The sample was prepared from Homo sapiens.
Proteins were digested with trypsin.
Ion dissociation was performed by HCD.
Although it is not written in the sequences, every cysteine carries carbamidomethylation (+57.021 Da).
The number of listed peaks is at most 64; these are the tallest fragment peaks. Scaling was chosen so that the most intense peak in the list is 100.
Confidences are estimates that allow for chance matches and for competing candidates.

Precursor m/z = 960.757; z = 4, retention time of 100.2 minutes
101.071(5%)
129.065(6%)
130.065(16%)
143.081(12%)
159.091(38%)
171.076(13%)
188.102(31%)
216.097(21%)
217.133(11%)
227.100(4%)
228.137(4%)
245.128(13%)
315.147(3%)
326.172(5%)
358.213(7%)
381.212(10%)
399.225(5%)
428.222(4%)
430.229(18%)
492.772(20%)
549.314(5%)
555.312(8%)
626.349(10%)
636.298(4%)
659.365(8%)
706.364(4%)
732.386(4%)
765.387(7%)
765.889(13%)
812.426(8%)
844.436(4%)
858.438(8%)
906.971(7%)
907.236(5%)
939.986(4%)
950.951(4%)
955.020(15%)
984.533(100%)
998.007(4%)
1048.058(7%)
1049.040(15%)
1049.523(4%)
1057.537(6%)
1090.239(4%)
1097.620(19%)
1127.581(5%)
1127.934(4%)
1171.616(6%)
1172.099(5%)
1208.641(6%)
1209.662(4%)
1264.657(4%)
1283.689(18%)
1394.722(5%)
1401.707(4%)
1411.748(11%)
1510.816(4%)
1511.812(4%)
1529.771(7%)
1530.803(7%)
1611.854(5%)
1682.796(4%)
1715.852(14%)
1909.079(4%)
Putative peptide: NTPFLYDLVMTHALQWPSLTVQWLPEVTKPEGK selected as M+1
How sure: 90%
Alternative assignments: none in contention
PTMs: none
Intensity explained: 65%
Bonds covered: 11 of 32
Source protein: Histone-binding protein RBBP7 (RBBP7, Q16576)
Species: Homo sapiens
Observed mass: 3838.999 Da (M+1 peak)
Residues whose order the peaks leave open: N1-T2, P3-Q15, P17-L19, P25-V27, T28-K29, P30-K33
Fragment ions: {"immonium Q": 101.071, "immonium W": 159.091, "a2": 188.102, "b2": 216.097, "int PF-CO": 217.133, "int PE": 227.100, "int PF": 245.128, "int QW": 315.147, "int PEV": 326.172, "int PFL": 358.213, "int PSLT": 399.225, "y4": 430.229, "y9 2+": 492.772, "y10 2+": 549.314, "int PEVTK": 555.312, "int PSLTVQ": 626.349, "int PFLYD": 636.298, "y6": 659.365, "y17 2+": 955.020, "y9": 984.533, "y18 2+": 1048.058, "b18-NH3 2+": 1049.523, "y10": 1097.620, "y31 3+": 1208.641, "y11": 1283.689, "y12-NH3": 1394.722, "y12": 1411.748, "y13": 1510.816, "y13 iso1": 1511.812, "y14": 1611.854, "y17": 1909.079}